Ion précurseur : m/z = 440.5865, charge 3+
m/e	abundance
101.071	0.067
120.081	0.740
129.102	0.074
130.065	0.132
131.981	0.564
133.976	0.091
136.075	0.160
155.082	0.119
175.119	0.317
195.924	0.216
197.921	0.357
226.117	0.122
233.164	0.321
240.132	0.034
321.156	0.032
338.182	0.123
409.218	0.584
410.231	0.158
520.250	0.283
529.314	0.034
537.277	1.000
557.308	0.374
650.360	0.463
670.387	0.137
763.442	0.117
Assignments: 101.071 -> Q immonium, 120.081 -> F immonium, 136.075 -> Y immonium, 155.082 -> int. GP, 175.119 -> y1, 226.117 -> int. GPA, 233.164 -> a2, 240.132 -> int. PAA, 321.156 -> y2-NH3, 338.182 -> y2, 409.218 -> y3, 520.250 -> y4-NH3, 529.314 -> a6, 537.277 -> y4, 557.308 -> b6, 650.360 -> y5, 670.387 -> b7, 763.442 -> y6
Ranked matches: {"FLGPAALLQAYR": "secure, 99%"}
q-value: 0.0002; Protein: Succinate dehydrogenase iron-sulfur subunit (sdhB, Q88FA8); Residues: 165-176; Precursor neutral mass: 1318.738 Da; Order not shown by the fragments: F1-A6

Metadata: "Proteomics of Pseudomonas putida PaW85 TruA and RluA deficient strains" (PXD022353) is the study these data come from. Material from Pseudomonas putida KT2440 was analysed. Conditions of this sample: strain: PaW85 (KT2440 isogenic); material: whole cells; genotype: wild type; medium: M9 glucose + casamino acids; time: mid-log phase. Digestion: trypsin. Recorded on LTQ Orbitrap XL.